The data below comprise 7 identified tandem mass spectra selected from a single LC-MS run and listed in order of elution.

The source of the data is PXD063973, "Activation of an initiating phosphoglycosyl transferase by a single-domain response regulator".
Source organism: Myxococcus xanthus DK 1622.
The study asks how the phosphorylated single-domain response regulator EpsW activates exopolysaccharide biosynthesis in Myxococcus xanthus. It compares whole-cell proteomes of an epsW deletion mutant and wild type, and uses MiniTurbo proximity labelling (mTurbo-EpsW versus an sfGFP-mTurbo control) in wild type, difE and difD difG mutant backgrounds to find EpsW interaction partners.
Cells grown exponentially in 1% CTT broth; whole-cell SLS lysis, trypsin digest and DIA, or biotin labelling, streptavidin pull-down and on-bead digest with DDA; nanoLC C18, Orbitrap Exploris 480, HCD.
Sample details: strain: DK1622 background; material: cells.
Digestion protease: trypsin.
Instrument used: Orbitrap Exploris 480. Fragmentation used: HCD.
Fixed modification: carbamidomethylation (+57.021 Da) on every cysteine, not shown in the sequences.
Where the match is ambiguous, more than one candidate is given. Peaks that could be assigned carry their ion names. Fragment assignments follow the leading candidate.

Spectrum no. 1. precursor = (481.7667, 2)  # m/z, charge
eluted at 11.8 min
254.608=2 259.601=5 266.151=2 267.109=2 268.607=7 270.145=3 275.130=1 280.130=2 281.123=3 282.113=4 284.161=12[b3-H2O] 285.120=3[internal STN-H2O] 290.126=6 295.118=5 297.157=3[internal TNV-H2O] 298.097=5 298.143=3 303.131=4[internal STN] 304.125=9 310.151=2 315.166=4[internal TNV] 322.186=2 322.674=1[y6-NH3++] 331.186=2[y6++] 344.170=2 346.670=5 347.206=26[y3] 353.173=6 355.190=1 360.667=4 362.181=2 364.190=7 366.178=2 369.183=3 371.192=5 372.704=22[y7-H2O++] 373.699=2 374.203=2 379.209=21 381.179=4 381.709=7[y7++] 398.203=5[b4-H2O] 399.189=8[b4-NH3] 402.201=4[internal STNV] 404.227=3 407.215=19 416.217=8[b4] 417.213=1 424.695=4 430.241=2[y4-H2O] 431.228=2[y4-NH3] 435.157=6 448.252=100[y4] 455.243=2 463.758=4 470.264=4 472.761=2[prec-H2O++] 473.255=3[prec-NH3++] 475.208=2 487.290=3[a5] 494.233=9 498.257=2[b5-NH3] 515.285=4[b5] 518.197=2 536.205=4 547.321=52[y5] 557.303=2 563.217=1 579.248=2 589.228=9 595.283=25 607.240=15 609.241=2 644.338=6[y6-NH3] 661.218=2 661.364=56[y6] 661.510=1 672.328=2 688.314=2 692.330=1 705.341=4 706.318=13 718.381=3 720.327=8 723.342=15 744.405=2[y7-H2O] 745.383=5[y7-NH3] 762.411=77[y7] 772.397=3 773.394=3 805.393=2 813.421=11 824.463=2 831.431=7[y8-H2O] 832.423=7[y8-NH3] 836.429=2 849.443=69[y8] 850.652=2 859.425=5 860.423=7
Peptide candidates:
1. LSTNVTTAR [99%]
Formula: C39H71N13O15 | Calculated monoisotopic mass: 961.5193 Da | Organism: Myxococcus xanthus

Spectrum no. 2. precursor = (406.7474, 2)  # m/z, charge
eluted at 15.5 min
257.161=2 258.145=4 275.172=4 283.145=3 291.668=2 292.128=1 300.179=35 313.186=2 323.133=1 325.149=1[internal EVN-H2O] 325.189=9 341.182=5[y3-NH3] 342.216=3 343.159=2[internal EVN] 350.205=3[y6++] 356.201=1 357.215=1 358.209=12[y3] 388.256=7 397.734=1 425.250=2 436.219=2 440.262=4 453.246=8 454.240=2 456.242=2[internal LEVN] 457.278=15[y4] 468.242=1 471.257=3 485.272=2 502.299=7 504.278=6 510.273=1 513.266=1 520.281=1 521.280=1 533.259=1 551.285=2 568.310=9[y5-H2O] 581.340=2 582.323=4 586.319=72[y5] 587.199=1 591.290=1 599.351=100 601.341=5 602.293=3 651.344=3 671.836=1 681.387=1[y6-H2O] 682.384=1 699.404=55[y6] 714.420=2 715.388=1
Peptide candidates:
1. ILEVNPK [95%]
Formula: C37H65N9O11 | Calculated monoisotopic mass: 811.4804 Da | Organism: Myxococcus xanthus

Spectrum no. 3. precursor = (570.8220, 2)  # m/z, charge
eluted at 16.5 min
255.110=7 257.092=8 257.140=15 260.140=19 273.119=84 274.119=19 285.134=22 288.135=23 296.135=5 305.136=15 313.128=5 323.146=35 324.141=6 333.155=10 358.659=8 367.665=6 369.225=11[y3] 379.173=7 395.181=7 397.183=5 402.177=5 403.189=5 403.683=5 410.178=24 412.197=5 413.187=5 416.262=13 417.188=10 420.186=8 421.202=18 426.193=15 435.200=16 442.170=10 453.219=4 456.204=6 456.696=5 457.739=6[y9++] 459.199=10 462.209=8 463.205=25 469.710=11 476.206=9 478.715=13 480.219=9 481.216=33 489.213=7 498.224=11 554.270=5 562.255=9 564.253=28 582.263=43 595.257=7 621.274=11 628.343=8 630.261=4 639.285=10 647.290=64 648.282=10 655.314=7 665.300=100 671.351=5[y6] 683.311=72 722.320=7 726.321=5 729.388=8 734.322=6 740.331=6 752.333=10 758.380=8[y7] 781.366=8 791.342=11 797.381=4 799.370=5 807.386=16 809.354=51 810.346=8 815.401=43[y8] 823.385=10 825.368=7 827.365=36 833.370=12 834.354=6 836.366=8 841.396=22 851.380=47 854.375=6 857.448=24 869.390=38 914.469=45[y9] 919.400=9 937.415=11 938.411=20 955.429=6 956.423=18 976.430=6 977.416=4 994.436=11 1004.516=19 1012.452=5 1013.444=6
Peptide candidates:
1. LLVGSSNTPPR [90%]
Formula: C49H85N15O16 | Calculated monoisotopic mass: 1139.6299 Da | Organism: Myxococcus xanthus
Likely co-fragmented peptide: HFQTPDIGAR [z=2] - b2 285.13, y4 416.26, y6 628.34, b6 726.32, y7 729.39, y8 857.45, y9 1004.52

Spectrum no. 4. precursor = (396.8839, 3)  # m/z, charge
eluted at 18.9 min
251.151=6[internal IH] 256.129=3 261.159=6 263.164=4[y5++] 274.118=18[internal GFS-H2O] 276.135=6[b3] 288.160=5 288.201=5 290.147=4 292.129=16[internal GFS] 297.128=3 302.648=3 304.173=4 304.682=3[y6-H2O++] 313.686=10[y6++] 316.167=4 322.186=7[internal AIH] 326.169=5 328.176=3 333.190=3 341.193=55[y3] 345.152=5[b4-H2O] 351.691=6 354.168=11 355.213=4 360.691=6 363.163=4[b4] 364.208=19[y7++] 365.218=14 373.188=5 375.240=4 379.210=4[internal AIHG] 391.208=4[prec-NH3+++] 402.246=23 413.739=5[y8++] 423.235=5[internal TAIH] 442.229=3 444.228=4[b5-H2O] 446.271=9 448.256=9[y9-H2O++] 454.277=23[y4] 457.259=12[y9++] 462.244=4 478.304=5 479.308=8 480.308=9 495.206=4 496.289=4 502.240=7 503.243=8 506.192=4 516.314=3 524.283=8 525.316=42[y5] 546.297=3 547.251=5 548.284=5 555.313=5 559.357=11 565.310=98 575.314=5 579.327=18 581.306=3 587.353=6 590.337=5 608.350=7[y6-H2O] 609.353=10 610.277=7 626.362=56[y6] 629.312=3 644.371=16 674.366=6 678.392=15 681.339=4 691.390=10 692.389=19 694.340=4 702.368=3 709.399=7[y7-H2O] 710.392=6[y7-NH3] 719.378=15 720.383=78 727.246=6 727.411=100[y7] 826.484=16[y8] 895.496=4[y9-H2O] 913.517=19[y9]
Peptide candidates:
1. AGFSVTTAIHGK [99%]
Formula: C53H85N15O16 | Calculated monoisotopic mass: 1187.6299 Da | Organism: Myxococcus xanthus

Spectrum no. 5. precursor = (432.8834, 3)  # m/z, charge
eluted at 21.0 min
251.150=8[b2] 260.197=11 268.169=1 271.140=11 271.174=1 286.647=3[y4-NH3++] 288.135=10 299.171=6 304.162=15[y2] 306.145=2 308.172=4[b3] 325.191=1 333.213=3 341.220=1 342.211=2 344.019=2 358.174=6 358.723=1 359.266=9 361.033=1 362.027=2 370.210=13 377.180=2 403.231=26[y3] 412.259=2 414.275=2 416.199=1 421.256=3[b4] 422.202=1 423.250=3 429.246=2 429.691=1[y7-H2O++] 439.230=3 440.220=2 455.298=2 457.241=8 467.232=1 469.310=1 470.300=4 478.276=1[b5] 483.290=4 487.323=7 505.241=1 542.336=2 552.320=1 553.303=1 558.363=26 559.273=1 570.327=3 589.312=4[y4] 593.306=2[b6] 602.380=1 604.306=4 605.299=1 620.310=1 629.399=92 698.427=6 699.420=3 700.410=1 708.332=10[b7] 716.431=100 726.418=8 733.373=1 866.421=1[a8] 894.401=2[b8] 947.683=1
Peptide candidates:
1. LHGLGDDWVER [99%]
Formula: C57H85N17O18 | Calculated monoisotopic mass: 1295.6258 Da | Organism: Myxococcus xanthus

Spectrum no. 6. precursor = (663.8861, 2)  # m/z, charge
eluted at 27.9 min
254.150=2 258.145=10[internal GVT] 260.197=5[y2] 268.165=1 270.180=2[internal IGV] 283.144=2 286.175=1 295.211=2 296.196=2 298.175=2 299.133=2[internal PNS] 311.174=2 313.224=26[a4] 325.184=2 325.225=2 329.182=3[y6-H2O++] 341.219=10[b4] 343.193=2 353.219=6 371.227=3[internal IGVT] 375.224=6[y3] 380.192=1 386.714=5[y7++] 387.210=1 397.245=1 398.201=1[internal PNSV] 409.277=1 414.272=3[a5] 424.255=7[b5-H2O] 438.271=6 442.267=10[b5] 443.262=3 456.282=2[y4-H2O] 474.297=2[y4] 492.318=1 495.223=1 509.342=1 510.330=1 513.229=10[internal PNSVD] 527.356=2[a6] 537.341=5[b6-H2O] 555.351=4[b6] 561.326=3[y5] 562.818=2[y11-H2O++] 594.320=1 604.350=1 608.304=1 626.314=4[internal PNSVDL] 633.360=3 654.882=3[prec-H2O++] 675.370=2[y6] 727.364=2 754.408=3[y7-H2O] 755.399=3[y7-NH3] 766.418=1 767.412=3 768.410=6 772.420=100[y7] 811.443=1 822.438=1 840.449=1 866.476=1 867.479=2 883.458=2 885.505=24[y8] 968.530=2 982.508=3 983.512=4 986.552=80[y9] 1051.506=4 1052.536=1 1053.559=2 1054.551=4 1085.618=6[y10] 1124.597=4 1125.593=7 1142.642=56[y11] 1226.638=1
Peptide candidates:
1. AIGVTLPNSVDLK [99%]
Formula: C59H103N15O19 | Calculated monoisotopic mass: 1325.7555 Da | Organism: Myxococcus xanthus

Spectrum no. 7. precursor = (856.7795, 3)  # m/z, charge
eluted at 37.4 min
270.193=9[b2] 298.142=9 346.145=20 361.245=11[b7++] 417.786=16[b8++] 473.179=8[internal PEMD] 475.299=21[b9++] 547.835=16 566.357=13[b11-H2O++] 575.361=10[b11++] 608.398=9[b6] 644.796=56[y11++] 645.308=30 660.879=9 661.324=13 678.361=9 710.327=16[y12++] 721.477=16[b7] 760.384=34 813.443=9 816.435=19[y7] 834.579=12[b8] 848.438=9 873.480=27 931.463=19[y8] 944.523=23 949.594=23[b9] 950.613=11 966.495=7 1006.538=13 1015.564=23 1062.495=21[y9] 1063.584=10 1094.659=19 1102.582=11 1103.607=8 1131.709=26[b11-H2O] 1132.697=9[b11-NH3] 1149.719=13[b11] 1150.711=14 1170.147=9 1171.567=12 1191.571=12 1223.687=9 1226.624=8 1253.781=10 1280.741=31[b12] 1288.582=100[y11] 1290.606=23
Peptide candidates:
1. LRPAAVLLDLSMPEMDGDEVLQR [90%]
Formula: C110H186N30O36S2 | Calculated monoisotopic mass: 2567.3087 Da | Organism: Myxococcus xanthus